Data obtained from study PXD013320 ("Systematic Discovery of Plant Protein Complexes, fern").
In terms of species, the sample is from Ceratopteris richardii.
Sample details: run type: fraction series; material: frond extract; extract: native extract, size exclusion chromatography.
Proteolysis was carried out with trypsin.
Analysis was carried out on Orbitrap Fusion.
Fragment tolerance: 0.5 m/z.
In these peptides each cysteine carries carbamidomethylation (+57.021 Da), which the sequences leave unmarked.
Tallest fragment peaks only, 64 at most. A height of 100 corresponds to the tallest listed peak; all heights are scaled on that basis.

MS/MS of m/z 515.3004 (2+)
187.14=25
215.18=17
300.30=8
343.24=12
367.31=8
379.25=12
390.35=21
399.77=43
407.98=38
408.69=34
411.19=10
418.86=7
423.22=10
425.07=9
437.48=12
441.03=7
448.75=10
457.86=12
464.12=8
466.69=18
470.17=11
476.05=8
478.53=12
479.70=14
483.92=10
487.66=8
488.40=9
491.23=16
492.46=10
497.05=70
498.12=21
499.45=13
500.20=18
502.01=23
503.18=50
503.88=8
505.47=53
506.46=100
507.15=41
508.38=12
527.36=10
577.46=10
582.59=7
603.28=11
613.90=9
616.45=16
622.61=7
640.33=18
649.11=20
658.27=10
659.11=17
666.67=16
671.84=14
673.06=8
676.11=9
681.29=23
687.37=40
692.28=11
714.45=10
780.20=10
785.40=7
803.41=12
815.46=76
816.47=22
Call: TIQAILNEK - secure
Mods: none; Chemical formula: C45H80N12O15; Matched intensity: 40%; Cleavages seen: 5 of 8; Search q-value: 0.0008; Source protein: Nitronate monooxygenase domain-containing protein (KP509_34G036200, A0A8T2QIQ1); Protein's organism: Ceratopteris richardii; Observed mass: 1028.586 Da; Order not shown by the fragments: T1-I2, N7-K9
Fragment annotation: 187.14 -> a2; 215.18 -> b2; 343.24 -> b3; 390.35 -> y3; 408.69 -> y7²⁺; 503.18 -> y4; 506.46 -> p-H2O²⁺; 507.15 -> p-NH3²⁺; 527.36 -> b5; 616.45 -> y5; 622.61 -> b6-H2O; 640.33 -> b6; 687.37 -> y6; 815.46 -> y7; 816.47 -> y7 iso1